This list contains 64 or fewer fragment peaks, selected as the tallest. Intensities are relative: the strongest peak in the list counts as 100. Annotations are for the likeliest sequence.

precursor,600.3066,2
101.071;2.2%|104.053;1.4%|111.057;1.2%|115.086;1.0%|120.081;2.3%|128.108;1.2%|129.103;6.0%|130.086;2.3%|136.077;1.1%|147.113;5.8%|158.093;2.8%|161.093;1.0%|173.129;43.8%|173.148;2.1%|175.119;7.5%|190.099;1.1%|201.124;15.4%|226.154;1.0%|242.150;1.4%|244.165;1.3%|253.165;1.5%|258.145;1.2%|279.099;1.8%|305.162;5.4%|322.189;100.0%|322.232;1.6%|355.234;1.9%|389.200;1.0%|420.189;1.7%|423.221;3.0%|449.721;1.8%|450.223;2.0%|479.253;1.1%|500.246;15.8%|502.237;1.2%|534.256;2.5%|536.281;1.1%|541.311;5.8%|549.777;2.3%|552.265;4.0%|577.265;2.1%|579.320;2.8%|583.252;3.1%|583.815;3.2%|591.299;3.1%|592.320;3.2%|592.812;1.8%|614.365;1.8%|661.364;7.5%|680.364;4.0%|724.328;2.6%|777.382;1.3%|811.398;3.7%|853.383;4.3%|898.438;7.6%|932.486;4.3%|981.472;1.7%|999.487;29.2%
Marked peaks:
- 147.113: y1
- 423.221: y3
- 552.265: y4
- 680.364: y5
- 811.398: y6
- 898.438: y7
- 449.721: y7++
- 999.487: y8
- 500.246: y8++
- 549.777: y9++
- 201.124: b2
- 389.200: b4
- 777.382: b7
- 129.103: y1-H2O
- 130.086: y1-NH3
- 258.145: y2-H2O
- 534.256: y4-H2O
- 981.472: y8-H2O
- 502.237: b5-H2O
- 173.129: a2
- 591.299: p-H2O++
- 104.053: imm. M
- 120.081: imm. F
- 450.223: y7++ M+1
Candidate: TVTSMKEFEK
Certainty: 99%
Mods: none
Elemental formula: C52H86N12O18S
Monoisotopic mass: 1198.5904 Da
Share of listed intensity explained: 47%
Bond coverage: 8 of 9
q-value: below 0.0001
From protein: Methyl coenzyme M reductase, component A2 (atwA, Q6LZK7)
Residues: 264-273
Species: Methanococcus maripaludis
Residues the ladder does not order: F8-E9

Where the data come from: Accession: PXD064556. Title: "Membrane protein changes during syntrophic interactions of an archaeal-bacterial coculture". Species listed for the study: Nitratidesulfovibrio vulgaris str. Hildenborough and Methanococcus maripaludis S2. Conditions of this sample: material: whole cells; medium: CCMA medium, anaerobic, 37 °C; time: stationary phase. Peptides were generated by digestion with trypsin. Acquired on Orbitrap Exploris 480 with HCD.